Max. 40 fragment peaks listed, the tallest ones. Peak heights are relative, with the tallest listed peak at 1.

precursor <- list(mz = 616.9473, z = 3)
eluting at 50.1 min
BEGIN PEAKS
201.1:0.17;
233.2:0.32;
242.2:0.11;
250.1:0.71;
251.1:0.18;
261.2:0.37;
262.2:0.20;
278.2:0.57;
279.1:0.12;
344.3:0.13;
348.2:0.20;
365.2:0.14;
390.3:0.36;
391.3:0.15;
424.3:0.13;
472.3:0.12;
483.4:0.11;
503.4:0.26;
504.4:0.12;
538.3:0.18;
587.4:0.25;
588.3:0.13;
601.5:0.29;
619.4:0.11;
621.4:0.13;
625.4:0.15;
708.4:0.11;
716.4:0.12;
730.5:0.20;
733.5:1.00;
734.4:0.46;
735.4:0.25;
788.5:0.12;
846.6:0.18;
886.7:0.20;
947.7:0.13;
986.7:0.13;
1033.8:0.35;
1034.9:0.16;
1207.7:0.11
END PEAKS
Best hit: NYSPYYNTIDDLKDQ
Estimated probability: 0.99
Also possible: none found
Modified residues: none; Explained intensity: 57%; Bond coverage: 10 of 14; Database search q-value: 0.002; Source protein: Keratin, type I cytoskeletal 9 (KRT9, P35527); Neutral mass: 1847.820 Da; Cleavage: one end was not made by the enzyme
Peak annotations:
BEGIN PEAKS
201.1:0.17 <?>;
233.2:0.32 <?>;
242.2:0.11 <?>;
250.1:0.71 <a2+>;
251.1:0.18 <?>;
261.2:0.37 <b2-NH3+>;
262.2:0.20 <y2+>;
278.2:0.57 <b2+>;
279.1:0.12 <?>;
344.3:0.13 <?>;
348.2:0.20 <b3-NH3+>;
365.2:0.14 <b3+>;
390.3:0.36 <y3+>;
391.3:0.15 <?>;
424.3:0.13 <?>;
472.3:0.12 <?>;
483.4:0.11 <?>;
503.4:0.26 <y4+>;
504.4:0.12 <y4+ isotope>;
538.3:0.18 <?>;
587.4:0.25 <?>;
588.3:0.13 <?>;
601.5:0.29 <?>;
619.4:0.11 <?>;
621.4:0.13 <?>;
625.4:0.15 <b5+>;
708.4:0.11 <?>;
716.4:0.12 <y6-NH3+>;
730.5:0.20 <b12++>;
733.5:1.00 <y6+>;
734.4:0.46 <y6+ isotope>;
735.4:0.25 <?>;
788.5:0.12 <b6+>;
846.6:0.18 <y7+>;
886.7:0.20 <?>;
947.7:0.13 <y8+>;
986.7:0.13 <?>;
1033.8:0.35 <?>;
1034.9:0.16 <?>;
1207.7:0.11 <?>
END PEAKS

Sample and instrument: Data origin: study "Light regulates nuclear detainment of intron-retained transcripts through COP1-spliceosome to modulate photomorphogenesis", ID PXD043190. Taxonomy: Arabidopsis thaliana. Recorded for this sample: genotype: DCS4 overexpression (Flag tag); treatment: immunoprecipitation bait DCS4 (Flag tag). Cleaved with trypsin. Measured on Orbitrap Fusion (HCD). Fragment tolerance: 0.5 m/z.